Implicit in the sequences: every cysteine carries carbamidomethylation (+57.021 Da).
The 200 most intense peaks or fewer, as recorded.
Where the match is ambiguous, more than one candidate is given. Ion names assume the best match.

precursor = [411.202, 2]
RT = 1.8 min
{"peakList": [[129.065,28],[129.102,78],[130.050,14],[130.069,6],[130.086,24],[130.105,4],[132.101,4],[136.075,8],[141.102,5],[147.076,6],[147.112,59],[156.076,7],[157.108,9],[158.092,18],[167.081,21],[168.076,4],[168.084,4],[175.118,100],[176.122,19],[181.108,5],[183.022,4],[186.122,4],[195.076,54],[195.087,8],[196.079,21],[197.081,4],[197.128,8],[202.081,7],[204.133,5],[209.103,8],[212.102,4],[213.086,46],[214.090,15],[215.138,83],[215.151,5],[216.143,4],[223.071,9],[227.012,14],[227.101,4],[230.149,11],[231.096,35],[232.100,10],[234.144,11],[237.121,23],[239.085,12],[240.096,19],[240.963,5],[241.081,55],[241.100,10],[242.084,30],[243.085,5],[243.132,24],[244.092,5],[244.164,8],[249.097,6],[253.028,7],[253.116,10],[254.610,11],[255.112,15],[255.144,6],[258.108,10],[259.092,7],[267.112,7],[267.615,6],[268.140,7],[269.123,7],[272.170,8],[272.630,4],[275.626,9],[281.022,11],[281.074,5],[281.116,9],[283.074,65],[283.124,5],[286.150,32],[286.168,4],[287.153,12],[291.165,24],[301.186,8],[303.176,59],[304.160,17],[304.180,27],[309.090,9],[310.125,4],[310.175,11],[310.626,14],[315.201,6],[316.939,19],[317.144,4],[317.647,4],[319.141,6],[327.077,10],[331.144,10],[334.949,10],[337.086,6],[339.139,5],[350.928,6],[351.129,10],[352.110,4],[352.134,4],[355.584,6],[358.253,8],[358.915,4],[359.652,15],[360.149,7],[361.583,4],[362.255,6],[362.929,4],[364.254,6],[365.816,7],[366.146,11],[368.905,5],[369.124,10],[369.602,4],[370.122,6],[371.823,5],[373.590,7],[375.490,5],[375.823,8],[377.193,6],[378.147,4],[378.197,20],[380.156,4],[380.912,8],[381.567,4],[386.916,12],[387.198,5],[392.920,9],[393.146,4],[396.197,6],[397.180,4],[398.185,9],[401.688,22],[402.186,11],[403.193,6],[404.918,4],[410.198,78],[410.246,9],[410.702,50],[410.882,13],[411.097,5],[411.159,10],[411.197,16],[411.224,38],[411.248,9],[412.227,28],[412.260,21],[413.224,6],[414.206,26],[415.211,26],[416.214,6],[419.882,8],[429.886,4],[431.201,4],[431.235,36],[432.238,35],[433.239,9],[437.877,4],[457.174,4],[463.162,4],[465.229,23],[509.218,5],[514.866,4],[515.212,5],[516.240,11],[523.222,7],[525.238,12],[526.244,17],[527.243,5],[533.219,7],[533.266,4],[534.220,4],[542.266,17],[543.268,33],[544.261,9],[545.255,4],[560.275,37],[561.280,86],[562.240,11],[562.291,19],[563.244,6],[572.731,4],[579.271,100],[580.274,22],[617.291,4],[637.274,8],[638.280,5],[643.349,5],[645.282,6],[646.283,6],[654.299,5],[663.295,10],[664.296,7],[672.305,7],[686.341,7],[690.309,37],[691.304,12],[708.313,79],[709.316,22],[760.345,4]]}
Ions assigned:
* 147.11 = y1+
* 234.14 = y2+
* 291.17 = y3+
* 378.20 = y4+
* 465.23 = y5+
* 579.27 = y6+
* 708.31 = y7+
* 243.13 = b2+
* 129.10 = y1-H2O+
* 130.09 = y1-NH3+
* 562.24 = y6-NH3+
* 690.31 = y7-H2O+
* 215.14 = a2+
* 216.14 = a2+ isotope
* 563.24 = y6-NH3+ isotope
* 580.27 = y6+ isotope
* 709.32 = y7+ isotope
Sequence: LENSSGSK
Certainty: near certain, 99%
Mods: none | Share of listed intensity explained: 21% | Cleavages seen: 7 of 7 | From protein: Titin (Ttn, A2ASS6) | Organism: Mus musculus | Residues the ladder does not order: none

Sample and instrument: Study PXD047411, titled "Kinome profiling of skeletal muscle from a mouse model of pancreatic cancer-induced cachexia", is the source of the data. The sample was taken from Mus musculus. The study examines how pancreatic cancer-induced cachexia changes the active kinome of skeletal muscle. Mice received orthotopic pancreatic cancer cells or a sham surgery. Quadriceps muscle was collected when tumour-bearing mice showed cachexia and was profiled by kinase inhibitor bead enrichment and LC-MS/MS. Conditions of this sample: strain: C57BL/6J; material: quadriceps muscle; extract: multiplexed kinase inhibitor bead enrichment. Proteins were subjected to digestion with trypsin. Mass spectrometer Q Exactive HF, fragmentation HCD.